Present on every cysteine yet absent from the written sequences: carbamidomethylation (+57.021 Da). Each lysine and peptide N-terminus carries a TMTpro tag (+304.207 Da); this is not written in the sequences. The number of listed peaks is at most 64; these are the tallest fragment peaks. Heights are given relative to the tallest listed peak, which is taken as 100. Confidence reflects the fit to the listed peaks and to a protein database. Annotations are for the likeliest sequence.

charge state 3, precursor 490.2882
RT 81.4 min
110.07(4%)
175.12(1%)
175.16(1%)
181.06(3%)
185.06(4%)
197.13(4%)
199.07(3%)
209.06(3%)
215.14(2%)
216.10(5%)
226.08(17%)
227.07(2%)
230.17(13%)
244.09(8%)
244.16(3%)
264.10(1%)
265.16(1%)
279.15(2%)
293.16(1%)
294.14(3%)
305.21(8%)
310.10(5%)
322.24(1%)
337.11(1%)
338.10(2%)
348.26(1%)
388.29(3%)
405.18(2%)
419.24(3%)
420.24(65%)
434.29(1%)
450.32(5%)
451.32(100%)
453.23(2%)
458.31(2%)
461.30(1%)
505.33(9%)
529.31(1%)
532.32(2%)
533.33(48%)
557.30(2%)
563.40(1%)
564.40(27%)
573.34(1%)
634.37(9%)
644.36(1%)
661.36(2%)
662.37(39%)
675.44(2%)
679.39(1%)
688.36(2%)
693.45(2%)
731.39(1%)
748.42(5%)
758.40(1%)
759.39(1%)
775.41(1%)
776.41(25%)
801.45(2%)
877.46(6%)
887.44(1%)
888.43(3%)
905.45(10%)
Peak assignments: 451.32 = y1 +K; 564.40 = y2 +I; 693.45 = y3 +E; 420.24 = b1 +D; 533.33 = b2 +L; 662.37 = b3 +E; 776.41 = b4 +N; 905.45 = b5 +E; 434.29 = y1-NH3; 675.44 = y3-H2O; 644.36 = b3-H2O; 758.40 = b4-H2O; 759.39 = b4-NH3; 887.44 = b5-H2O; 888.43 = b5-NH3; 505.33 = a2; 634.37 = a3; 748.42 = a4; 877.46 = a5; 216.10 = internal-EN-CO; 226.08 = internal-EN-H2O; 244.09 = internal-EN; 305.21 = whole tag
Putative peptide: DLENEIK (98%)
Mods: only the fixed ones; Elemental formula: C52[13C]14H111N11[15N]4O21; Mass error: -0.2 ppm; Matched intensity: 80%; Backbone bonds with an ion: 6 of 6; Organism: Homo sapiens

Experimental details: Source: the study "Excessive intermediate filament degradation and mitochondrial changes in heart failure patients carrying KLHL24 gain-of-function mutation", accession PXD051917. The analysed material came from Homo sapiens. Proteins were proteolysed with trypsin. Run on Orbitrap Exploris 480, fragmented with HCD.